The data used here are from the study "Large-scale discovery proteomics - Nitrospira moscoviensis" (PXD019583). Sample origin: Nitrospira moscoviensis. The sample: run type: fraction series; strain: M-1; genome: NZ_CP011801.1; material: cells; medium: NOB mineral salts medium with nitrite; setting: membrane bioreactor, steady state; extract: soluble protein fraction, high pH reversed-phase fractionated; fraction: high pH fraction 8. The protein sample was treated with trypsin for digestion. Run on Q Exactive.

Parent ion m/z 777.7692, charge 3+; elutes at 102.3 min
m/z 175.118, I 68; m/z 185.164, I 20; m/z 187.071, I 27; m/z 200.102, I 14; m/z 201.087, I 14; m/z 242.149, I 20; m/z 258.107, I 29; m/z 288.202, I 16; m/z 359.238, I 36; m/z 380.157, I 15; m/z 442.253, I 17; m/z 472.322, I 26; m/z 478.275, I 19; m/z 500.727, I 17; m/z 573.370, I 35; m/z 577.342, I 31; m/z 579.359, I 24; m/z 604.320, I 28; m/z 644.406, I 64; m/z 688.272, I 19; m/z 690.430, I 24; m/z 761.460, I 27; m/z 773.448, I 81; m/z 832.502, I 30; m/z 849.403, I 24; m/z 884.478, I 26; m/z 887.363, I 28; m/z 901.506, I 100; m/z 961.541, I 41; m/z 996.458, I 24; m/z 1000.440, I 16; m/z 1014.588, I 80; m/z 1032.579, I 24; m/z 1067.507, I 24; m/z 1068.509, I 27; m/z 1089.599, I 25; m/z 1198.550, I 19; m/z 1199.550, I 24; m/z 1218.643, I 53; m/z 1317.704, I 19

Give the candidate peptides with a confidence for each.
LVGAHVLAAEAGEVIQEATLAIR
Assignment confidence: 99%
Lower-ranked matches: nothing close

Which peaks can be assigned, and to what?
901.506: y8
773.448: y7
1014.588: y9
175.118: y1
644.406: y6
1218.643: b13
961.541: b10
359.238: y3
573.370: y5
577.342: b6
832.502: b9
258.107: int(QE)
187.071: int(GE)
761.460: b8
472.322: y4
884.478: y8-NH3
1089.599: b12
1032.579: b11
690.430: b7
242.149: int(IQ)
185.164: a2
478.275: b5
1317.704: b14
442.253: y8-H2O^2+
288.202: y2
201.087: int(AE)

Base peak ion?
For m/z 901.506, the assignment is y8: the last 8 residues (QEATLAIR), charge 1+.

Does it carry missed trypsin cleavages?
It has none.